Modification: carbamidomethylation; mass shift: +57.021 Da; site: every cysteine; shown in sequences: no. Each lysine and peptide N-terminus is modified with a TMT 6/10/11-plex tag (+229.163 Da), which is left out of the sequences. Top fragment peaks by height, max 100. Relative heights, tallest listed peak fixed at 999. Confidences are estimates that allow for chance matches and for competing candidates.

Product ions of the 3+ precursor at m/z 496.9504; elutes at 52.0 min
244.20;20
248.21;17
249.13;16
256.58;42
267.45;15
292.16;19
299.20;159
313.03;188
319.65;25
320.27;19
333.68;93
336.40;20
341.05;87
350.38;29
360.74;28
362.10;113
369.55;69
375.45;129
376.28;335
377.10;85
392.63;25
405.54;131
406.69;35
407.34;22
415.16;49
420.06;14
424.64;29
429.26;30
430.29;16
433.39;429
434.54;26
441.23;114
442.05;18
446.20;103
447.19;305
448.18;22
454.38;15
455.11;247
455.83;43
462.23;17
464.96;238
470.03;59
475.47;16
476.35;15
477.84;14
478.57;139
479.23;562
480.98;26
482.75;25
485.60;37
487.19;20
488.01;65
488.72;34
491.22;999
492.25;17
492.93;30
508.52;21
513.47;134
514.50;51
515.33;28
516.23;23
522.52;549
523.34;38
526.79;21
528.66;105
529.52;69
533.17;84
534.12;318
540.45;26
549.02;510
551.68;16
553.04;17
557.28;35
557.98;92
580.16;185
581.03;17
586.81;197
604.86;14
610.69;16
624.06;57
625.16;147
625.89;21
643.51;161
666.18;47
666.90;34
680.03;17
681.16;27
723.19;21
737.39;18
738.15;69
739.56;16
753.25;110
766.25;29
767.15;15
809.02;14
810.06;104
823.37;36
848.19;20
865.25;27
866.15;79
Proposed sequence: EIGHGWFGK
P(correct): 0.95
Formula: C65[13C]8H107N15[15N]2O16; Precursor error: +0.2 ppm; Matched intensity: 30%; Cleavages seen: 5 of 8; Taxon: Mus musculus; Observed mass: 1487.829 Da; Residues the ladder does not order: E1-H4
Peak annotations: y1 +K (376.28); y2 +G (433.39); y3 +F (580.16); y5 +GW (823.37); b4++ (333.68); b5++ +G (362.10); b6++ +W (455.11); b7++ +F (528.66); b6-H2O++ (446.20); parent-H2O+++ (491.22); y1 isotope (377.10); y2 isotope (434.54); y3 isotope (581.03)

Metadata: Sample organism: Mus musculus. Digestion was done with trypsin. The method of fragmentation was CID. Fragment tolerance: 0.5 m/z.